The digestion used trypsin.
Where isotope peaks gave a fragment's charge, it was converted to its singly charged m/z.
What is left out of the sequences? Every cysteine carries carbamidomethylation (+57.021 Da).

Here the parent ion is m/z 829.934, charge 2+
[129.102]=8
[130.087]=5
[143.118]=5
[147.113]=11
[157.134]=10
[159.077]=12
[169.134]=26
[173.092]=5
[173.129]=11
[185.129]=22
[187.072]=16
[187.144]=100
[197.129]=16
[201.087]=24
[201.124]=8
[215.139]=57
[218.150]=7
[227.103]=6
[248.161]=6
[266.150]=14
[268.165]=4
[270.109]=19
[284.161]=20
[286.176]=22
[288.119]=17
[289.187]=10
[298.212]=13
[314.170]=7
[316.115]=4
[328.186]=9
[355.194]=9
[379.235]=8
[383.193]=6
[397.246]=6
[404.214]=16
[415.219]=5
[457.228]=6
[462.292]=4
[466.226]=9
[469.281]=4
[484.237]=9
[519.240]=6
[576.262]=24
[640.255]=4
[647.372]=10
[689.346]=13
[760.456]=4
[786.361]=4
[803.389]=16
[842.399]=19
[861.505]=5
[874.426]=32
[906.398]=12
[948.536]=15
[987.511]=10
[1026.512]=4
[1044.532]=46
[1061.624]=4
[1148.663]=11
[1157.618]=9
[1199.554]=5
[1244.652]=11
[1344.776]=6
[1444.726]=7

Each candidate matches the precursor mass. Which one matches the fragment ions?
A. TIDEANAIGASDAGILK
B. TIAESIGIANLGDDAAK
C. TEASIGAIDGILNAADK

B, TIAESIGIANLGDDAAK. b and y ions matched: 3 for A, 17 for B and 3 for C.

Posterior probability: 99%
What each peak is:
ion	m/z
y1-H2O	129.102
y1-NH3	130.087
y1	147.113
internal-IA-CO	157.134
internal-DA-CO	159.077
internal-AE-CO	173.092
internal-IA	185.129
internal-DA	187.072
a2	187.144
b2-H2O	197.129
internal-AE	201.087
y2-NH3	201.124
b2	215.139
y2	218.150
b3-H2O	268.165
internal-AES-H2O	270.109
b3	286.176
internal-AES	288.119
y3	289.187
internal-IAE	314.170
y4	404.214
b4	415.219
b5-H2O	484.237
y5	519.240
y6	576.262
y7	689.346
y8-NH3	786.361
y8	803.389
y9	874.426
y10	987.511
y11-H2O	1026.512
y11	1044.532
y12	1157.618
y13	1244.652
y15	1444.726